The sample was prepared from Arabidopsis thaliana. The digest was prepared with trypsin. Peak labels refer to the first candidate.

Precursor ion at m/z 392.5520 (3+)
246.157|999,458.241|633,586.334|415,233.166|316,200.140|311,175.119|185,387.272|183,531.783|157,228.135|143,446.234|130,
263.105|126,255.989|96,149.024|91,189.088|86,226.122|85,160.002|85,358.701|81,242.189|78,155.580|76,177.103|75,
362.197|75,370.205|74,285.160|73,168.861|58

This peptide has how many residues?
It has 10 residues.

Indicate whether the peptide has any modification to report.
No.

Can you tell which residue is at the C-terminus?
It is arginine (R).

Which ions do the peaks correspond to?
175.12 (y1) | 246.16 (y2) | 458.24 (y4) | 586.33 (y5) | 531.78 (y9^2) | 285.16 (y5-NH3^2) | 233.17 (a2) | 242.19 (IK internal) | 263.11 (FD internal)

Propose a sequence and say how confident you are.
LFDTIKPDAR
Probability correct: 99%

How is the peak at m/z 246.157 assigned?
The signal at m/z 246.157 is annotated y2: the last 2 residues (AR), charge 1+.

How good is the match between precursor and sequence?
The theoretical m/z is 392.5522, which gives an error of -0.4 ppm.